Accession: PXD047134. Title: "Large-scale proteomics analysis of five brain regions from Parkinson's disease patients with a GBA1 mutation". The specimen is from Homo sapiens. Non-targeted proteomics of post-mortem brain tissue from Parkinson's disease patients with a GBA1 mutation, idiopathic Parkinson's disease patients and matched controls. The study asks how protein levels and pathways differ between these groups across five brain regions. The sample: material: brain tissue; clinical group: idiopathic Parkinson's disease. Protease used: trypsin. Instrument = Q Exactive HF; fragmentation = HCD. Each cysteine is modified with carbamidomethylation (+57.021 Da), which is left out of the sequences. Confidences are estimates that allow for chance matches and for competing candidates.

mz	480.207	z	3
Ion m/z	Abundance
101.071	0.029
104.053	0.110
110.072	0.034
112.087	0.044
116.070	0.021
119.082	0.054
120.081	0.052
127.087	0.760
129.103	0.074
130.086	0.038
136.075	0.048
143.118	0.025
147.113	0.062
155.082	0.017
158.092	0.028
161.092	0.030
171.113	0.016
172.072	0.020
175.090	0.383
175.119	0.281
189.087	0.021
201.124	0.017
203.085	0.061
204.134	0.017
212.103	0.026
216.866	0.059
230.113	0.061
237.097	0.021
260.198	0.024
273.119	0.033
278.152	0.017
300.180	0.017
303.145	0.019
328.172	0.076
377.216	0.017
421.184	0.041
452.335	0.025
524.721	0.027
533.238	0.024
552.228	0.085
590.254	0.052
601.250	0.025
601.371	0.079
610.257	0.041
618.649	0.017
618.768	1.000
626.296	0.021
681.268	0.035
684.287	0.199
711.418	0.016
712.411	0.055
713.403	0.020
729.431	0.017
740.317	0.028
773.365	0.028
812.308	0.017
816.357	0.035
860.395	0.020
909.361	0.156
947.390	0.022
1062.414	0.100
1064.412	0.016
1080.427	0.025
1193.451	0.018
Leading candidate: AMGNRPMEMMDR, 99%
Molecular formula: C55H95N19O18S4 | Calculated monoisotopic mass: 1437.5985 Da | Explained intensity: 56% | From protein: cGMP-dependent 3',5'-cyclic phosphodiesterase (PDE2A, O00408)
Explained peaks:
175.119: y1
421.184: y3
552.228: y4
681.268: y5
812.308: y6
909.361: y7
533.238: y8++
590.254: y9++
618.768: y10++
684.287: y11++
203.085: b2
158.092: y1-NH3
273.119: y2-NH3
524.721: y8-NH3++
610.257: y10-NH3++
175.090: a2
172.072: internal GN
328.172: internal GNR
104.053: Imm-M
112.087: Imm-R-NH3